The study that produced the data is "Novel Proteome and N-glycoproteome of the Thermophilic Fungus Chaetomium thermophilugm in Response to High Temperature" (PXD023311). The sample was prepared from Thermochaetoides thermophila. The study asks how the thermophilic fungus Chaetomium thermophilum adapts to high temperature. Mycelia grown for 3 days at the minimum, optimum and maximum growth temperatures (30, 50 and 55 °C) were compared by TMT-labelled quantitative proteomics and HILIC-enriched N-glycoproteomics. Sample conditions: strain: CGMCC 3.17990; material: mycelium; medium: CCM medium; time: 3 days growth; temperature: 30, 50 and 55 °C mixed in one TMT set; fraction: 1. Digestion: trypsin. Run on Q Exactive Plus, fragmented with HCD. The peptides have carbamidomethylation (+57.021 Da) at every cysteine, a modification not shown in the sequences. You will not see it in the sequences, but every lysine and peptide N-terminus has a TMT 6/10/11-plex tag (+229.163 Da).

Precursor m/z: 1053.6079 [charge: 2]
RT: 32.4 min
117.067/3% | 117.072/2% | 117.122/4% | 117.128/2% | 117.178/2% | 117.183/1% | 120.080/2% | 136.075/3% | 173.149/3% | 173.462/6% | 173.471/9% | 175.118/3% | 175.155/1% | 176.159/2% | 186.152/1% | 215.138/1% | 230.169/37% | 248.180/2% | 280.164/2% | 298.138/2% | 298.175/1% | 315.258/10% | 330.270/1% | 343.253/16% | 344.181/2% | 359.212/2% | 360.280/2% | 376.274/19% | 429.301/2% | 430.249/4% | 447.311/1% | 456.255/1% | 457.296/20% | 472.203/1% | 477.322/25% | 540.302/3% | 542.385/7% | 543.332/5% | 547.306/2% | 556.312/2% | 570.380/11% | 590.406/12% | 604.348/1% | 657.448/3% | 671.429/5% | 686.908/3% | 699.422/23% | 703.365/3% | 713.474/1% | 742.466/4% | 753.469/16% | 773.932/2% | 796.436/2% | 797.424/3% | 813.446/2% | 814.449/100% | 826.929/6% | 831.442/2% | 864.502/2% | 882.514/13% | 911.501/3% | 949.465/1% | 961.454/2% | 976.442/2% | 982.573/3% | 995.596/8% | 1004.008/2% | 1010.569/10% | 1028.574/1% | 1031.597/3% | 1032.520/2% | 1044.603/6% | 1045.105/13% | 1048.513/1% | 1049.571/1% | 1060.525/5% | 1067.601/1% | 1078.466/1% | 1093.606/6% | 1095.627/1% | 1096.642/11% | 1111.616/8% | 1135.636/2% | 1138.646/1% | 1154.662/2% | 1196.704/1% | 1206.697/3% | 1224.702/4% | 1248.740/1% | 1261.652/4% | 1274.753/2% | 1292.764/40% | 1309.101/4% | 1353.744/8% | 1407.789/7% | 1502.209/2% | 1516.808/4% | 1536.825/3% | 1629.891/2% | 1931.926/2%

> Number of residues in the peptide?
14 residues long.

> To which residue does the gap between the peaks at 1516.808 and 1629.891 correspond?
Observed difference: 113.083. Matching residue: leucine or isoleucine (L/I). Residue mass: 113.084.

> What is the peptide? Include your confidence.
LNLEDPVTIEYITK
Match probability: 0.99

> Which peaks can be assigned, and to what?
[(136.075, "imm Y"), (215.138, "int TI"), (230.169, "whole tag"), (280.164, "int PVT-H2O"), (298.175, "int PVT"), (315.258, "a1"), (343.253, "b1"), (344.181, "int TIE"), (376.274, "y1"), (429.301, "a2"), (457.296, "b2"), (472.203, "int NLED"), (477.322, "y2"), (540.302, "int PVTIE"), (542.385, "a3"), (570.380, "b3"), (590.406, "y3"), (671.429, "a4"), (699.422, "b4"), (703.365, "int PVTIEY"), (753.469, "y4"), (796.436, "b5-H2O"), (797.424, "b5-NH3"), (814.449, "b5"), (864.502, "y5-H2O"), (882.514, "y5"), (911.501, "b6"), (982.573, "a7"), (995.596, "y6"), (1010.569, "b7"), (1044.603, "prec-H2O++"), (1045.105, "prec-H2O++ 13C"), (1093.606, "b8-H2O"), (1096.642, "y7"), (1111.616, "b8"), (1196.704, "a9"), (1206.697, "b9-H2O"), (1224.702, "b9"), (1274.753, "y9-H2O"), (1292.764, "y9"), (1353.744, "b10"), (1407.789, "y10"), (1516.808, "b11"), (1536.825, "y11"), (1629.891, "b12")]

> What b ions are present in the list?
b1, b2, b3, b4, b5, b6, b7, b8, b9, b10, b11 and b12.

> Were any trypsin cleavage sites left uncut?
None.

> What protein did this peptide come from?
Proteasome subunit alpha type (CTHT_0069850, G0SHF6, Chaetomium thermophilum), residues 99 to 112.